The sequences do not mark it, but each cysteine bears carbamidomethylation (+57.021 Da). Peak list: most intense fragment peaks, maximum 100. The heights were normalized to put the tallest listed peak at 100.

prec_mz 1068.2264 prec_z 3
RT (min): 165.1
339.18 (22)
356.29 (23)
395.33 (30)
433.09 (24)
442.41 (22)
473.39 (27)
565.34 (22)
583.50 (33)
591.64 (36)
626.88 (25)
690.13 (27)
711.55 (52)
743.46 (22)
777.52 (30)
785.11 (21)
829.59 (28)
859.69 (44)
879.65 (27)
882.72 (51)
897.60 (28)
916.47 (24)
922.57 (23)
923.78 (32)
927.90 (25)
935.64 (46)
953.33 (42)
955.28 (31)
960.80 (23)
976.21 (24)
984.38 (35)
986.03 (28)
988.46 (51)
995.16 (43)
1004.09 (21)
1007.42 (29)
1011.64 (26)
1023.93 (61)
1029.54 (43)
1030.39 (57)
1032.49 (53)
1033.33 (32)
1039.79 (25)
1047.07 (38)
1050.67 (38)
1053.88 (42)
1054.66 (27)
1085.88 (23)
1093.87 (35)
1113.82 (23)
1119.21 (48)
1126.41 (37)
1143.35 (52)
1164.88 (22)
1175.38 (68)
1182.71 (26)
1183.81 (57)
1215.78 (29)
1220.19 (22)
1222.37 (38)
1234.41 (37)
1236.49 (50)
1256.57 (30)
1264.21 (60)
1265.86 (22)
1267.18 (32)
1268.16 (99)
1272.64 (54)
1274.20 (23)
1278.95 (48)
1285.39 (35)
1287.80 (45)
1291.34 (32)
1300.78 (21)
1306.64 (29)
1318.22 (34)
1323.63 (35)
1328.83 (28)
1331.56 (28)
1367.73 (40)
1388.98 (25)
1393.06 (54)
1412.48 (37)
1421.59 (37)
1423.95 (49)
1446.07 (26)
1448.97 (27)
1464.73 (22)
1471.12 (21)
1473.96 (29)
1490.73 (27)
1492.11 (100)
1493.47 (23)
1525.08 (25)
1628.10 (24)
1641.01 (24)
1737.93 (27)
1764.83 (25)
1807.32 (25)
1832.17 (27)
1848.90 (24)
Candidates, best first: {"IADYGIVGDLFEVVPLLTEEFK[Carbamyl]QLNIHS": "90%"}
Theoretical neutral mass: 3201.6598 Da; Mass error: -0.8 ppm; Share of listed intensity explained: 17%; Cleavages seen: 12 of 27; From protein: Electron transfer flavoprotein subunit alpha (etfA, P94551); Residues: 298-325; Protein's organism: Bacillus subtilis; Neutral mass: 3201.657 Da
What each peak is:
| m/z | ion |
|---|---|
| 356.29 | y(3) |
| 583.50 | y(5) |
| 711.55 | y(6) |
| 882.72 | y(7) |
| 1029.54 | y(8) |
| 1287.80 | y(10) |
| 1388.98 | y(11) |
| 1093.87 | y(18)(2+) |
| 1236.49 | y(21)(2+) |
| 1164.88 | b(11) |
| 1393.06 | b(13) |
| 1492.11 | b(14) |
| 1473.96 | b(14)-H2O |
| 1265.86 | a(12) |

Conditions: Taxonomy: Bacillus subtilis subsp. subtilis str. 168. Experimental condition: strain: 168 trp+; material: cells; extract: Lys-C digest; method: LTQ Orbitrap Elite, CID. The experiment used CID for fragmentation. Fragment tolerance: 0.5 m/z.